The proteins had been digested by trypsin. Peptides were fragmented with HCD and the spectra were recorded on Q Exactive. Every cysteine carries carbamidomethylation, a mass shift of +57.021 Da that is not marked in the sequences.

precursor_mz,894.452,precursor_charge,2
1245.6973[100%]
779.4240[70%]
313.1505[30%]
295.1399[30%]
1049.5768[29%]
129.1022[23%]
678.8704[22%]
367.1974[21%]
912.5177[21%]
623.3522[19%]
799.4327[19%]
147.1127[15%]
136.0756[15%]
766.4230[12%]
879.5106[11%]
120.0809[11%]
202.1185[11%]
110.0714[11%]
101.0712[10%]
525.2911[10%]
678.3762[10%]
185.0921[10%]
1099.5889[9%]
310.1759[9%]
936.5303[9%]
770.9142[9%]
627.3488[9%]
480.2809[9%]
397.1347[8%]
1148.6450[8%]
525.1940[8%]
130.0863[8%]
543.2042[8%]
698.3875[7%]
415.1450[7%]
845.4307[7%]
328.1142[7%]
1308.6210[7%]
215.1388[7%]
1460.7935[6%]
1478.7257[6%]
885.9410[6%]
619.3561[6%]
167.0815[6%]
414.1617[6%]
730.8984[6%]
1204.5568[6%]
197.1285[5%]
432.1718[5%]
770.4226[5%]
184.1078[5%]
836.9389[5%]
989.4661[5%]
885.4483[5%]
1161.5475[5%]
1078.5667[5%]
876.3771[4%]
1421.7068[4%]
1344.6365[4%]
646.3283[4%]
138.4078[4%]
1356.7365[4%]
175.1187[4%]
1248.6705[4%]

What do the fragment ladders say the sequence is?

Precursor m/z = 894.452, charge = 2+, neutral mass = 1786.889 Da.

y series, read from the C-terminus, starting from water plus a proton (19.018):
y1 147.1127: +128.0949 = K
y2 310.1759: +163.0632 = Y
y3 367.1974: +57.0215 = G
y4 480.2809: +113.0835 = L/I
y5 627.3488: +147.0679 = F
y6 698.3875: +71.0387 = A
y7 799.4327: +101.0452 = T
y8 912.5177: +113.0850 = L/I
y9 1049.5768: +137.0591 = H
y10 1148.6450: +99.0682 = V
y11 1245.6973: +97.0523 = P
y13 1460.7935: +215.0962 = perhaps N + T, or Q + S (order unknown)
What is left from the last y ion to MH+: 327.10 = an unassigned stretch

b ladder from the N-terminus, baseline proton = 1.007:
b(n) 328.1142: +327.1069 = an unassigned stretch
b(n) 415.1450: +87.0308 = S
b(n) 543.2042: +128.0592 = Q
b(n) 876.3771: +333.1729 = an unassigned stretch
b(n) 989.4661: +113.0890 = L/I
b(n) 1161.5475: +172.0814 = perhaps A + T (order unknown)
b(n) 1308.6210: +147.0735 = F
b(n) 1421.7068: +113.0858 = L/I
b(n) 1478.7257: +57.0189 = G
What is left from the last b ion to MH+ less water: 291.16 = perhaps K + Y (order unknown)

Partial sequence: {327.1069}SQPVHLTAFLGYK. L = Leu or Ile.

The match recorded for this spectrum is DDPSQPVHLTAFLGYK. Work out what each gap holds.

327.1069 = DDP (calculated 327.107)
The whole peptide comes to 1786.889 Da, against 1786.889 measured.

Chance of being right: 99%
Assigned peaks: 101.0712 = Imm-Q; 110.0714 = Imm-H; 120.0809 = Imm-F; 129.1022 = y1-H2O; 130.0863 = y1-NH3; 136.0756 = Imm-Y; 147.1127 = y1; 167.0815 = int PS-H2O; 185.0921 = int PS; 197.1285 = int PV; 215.1388 = int LT; 295.1399 = int PSQ-H2O; 310.1759 = y2; 313.1505 = int PSQ; 328.1142 = b3; 367.1974 = y3; 397.1347 = b4-H2O; 415.1450 = b4; 480.2809 = y4; 525.1940 = b5-H2O; 525.2911 = y9++; 543.2042 = b5; 619.3561 = int PVHLTA; 623.3522 = y11++; 627.3488 = y5; 646.3283 = int PSQPVH; 678.3762 = y12-H2O++; 678.8704 = y12-NH3++; 698.3875 = y6; 730.8984 = y13++; 770.4226 = y14-H2O++; 770.9142 = y14-NH3++; 779.4240 = y14++; 799.4327 = y7; 836.9389 = y15++; 876.3771 = b8; 885.4483 = p-H2O++; 885.9410 = p-NH3++; 912.5177 = y8; 989.4661 = b9; 1049.5768 = y9; 1148.6450 = y10; 1161.5475 = b11; 1245.6973 = y11; 1308.6210 = b12; 1356.7365 = y12-NH3; 1421.7068 = b13; 1460.7935 = y13; 1478.7257 = b14